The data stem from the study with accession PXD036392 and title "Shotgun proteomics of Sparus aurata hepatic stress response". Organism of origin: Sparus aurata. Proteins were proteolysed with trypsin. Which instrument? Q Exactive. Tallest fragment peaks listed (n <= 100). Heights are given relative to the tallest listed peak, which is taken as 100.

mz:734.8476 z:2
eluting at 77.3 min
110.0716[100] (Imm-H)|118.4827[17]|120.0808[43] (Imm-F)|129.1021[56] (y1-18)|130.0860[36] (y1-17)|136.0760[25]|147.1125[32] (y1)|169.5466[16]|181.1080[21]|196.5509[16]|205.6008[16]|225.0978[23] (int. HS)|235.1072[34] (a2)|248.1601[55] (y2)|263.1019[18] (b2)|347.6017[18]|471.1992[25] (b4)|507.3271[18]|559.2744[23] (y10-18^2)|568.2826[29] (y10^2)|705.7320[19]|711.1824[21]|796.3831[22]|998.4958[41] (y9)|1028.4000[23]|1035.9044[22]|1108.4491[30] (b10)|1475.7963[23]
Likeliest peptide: DFAHSSFQMGLTK, 99%
Monoisotopic mass: 1467.6816 Da
Precursor error: -0.7 ppm
Explained intensity: 66%
Precursor neutral mass: 1467.681 Da